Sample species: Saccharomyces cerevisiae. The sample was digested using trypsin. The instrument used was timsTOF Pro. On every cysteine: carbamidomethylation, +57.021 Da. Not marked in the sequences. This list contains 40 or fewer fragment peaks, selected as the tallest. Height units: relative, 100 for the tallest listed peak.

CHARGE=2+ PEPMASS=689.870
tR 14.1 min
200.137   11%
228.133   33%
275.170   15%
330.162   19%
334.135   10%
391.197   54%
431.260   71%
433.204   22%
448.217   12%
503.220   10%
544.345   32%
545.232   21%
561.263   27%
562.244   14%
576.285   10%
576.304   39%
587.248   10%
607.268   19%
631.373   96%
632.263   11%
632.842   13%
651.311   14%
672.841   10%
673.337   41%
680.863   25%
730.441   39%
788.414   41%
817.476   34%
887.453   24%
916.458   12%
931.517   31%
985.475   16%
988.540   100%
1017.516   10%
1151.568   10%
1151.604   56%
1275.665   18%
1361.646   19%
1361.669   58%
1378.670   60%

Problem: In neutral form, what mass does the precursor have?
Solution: Taking the proton mass 1.00728 off the m/z and then multiplying by 2 gives 1377.725 Da.

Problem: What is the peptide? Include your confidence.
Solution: {"NLYGNSVSIGVQK": "firm, 99%"}

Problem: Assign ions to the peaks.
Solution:
- a2, 200.137
- b2, 228.133
- y2, 275.170
- b3, 391.197
- y4, 431.260
- b4, 448.217
- y5, 544.345
- b5-NH3, 545.232
- y11^2, 576.304
- y6, 631.373
- b6-NH3, 632.263
- y12^2, 632.842
- prec-H2O^2, 680.863
- y7, 730.441
- y8, 817.476
- y9, 931.517
- y10, 988.540
- y11, 1151.604